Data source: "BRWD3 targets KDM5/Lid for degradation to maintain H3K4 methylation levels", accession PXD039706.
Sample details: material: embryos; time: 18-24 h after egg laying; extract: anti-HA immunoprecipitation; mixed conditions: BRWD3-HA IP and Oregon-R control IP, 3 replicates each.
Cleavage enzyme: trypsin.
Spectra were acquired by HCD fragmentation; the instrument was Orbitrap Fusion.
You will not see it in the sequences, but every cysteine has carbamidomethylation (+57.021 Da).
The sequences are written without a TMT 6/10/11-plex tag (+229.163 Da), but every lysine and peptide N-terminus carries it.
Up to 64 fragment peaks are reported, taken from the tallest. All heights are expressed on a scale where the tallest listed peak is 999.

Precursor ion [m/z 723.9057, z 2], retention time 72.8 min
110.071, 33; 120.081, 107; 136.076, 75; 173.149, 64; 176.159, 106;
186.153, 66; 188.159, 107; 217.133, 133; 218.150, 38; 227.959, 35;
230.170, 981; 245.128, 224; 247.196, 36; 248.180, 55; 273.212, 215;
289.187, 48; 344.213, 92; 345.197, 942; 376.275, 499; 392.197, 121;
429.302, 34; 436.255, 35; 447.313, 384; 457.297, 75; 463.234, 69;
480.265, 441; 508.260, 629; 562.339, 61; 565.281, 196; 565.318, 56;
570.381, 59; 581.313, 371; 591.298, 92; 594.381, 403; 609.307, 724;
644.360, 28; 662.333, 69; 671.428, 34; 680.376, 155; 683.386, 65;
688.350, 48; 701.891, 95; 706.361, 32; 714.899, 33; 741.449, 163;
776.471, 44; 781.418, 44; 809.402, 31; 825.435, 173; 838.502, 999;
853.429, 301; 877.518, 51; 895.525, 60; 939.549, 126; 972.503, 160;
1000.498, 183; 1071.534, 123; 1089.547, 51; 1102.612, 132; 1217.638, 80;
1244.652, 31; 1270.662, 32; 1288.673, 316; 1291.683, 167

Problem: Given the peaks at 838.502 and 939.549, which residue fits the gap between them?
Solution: The gap amounts to 101.047; the matching residue is threonine (T) at residue mass 101.048.

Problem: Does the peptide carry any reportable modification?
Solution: No modifications to list.

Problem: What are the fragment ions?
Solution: 376.275 y_1, 447.313 y_2, 594.381 y_3, 741.449 y_4, 838.502 y_5, 939.549 y_6, 1102.612 y_7, 345.197 b_1, 508.260 b_2, 609.307 b_3, 706.361 b_4, 853.429 b_5, 1000.498 b_6, 1071.534 b_7, 429.302 y_2-H2O, 591.298 b_3-H2O, 688.350 b_4-H2O, 480.265 a_2, 581.313 a_3, 825.435 a_5, 972.503 a_6, 714.899 p-H2O 2+, 217.133 int. PF-CO, 245.128 int. PF, 392.197 int. PFF, 463.234 int. PFFA, 120.081 imm(F), 136.076 imm(Y), 230.170 cleaved tag

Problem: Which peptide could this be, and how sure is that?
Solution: DYTPFFAK, 0.99

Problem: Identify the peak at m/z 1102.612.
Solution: For m/z 1102.612, the assignment is y_7: the last 7 residues (YTPFFAK), charge 1+.

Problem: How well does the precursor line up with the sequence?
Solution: The m/z calculates to 723.9053, so the error is +0.6 ppm.